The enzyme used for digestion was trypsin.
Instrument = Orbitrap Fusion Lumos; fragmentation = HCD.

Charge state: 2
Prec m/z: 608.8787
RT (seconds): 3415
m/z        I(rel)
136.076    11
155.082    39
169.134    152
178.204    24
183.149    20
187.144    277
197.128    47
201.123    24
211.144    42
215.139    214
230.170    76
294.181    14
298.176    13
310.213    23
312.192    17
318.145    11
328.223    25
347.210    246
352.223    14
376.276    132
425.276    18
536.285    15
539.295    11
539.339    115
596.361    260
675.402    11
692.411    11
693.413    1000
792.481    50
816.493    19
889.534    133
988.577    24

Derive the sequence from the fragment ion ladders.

In neutral form, the 2+ precursor at m/z 608.8787 has a mass of 1215.743 Da.

From a start of water plus a proton (19.018), the y ions read from the C-terminal end:
y1 376.276: +357.258 = K(+229.16)
y2 539.339: +163.063 = Y
y3 596.361: +57.022 = G
y4 693.413: +97.052 = P
y5 792.481: +99.068 = V
y6 889.534: +97.053 = P
Subtract the last y ion from the whole peptide (MH+): 327.22 = residues not identified by this step

Reading the b ions from the N-terminus, with a proton (1.007) as the start:
b2 215.139: +214.132 = a gap that may be L/I + T (this step gives no order)
b3 328.223: +113.084 = L/I
b4 425.276: +97.053 = P

Together the steps give <gap 214.132>LPVPGYK[+229.1629], with each open stretch written as its mass. L = Leu or Ile.

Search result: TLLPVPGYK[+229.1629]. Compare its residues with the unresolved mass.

TL weighs 214.132, for the gap of 214.132.
The whole peptide comes to 1215.743 Da, against 1215.743 measured.

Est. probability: 99%
Peak assignments: 136.076 (immonium Y), 155.082 (internal PG), 183.149 (internal LP-CO), 187.144 (a2), 197.128 (b2-H2O), 211.144 (internal LP), 215.139 (b2), 230.170 (intact tag), 294.181 (internal PVP), 310.213 (b3-H2O), 318.145 (internal PGY), 328.223 (b3), 347.210 (y4²⁺), 376.276 (y1), 425.276 (b4), 539.339 (y2), 596.361 (y3), 675.402 (y4-H2O), 693.413 (y4), 792.481 (y5), 889.534 (y6)